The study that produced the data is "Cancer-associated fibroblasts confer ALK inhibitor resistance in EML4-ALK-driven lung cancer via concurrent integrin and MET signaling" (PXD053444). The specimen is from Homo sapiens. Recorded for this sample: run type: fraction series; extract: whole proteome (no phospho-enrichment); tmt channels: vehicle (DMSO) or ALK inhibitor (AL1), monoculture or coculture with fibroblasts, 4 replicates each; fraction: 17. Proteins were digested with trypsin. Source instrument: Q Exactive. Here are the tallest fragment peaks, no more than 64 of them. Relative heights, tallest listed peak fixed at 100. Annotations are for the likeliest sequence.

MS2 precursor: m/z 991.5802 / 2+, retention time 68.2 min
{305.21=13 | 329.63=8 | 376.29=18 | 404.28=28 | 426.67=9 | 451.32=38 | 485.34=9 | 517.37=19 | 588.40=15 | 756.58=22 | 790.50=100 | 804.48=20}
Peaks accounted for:
451.32,y1 +K[+304.2071]
790.50,y4 +PEL
404.28,b1 +[+304.2071]-V
517.37,b2 +I
588.40,b3 +A
804.48,b5 +SE
376.29,a1
305.21,cleaved tag
Match: [+304.2071]-VIASELGSMPELK[+304.2071] (99%)
PTMs: a TMTpro tag on the N-terminus and a TMTpro tag on K13 | Elemental formula: C76[13C]14H154N16[15N]4O26S | Calculated monoisotopic mass: 1981.1415 Da | Mass error: +2.2 ppm | Matched intensity: 84% | Backbone bonds with an ion: 6 of 12 | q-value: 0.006 | Protein: Leucine--tRNA ligase, cytoplasmic (LARS1, Q9P2J5) | Protein's organism: Homo sapiens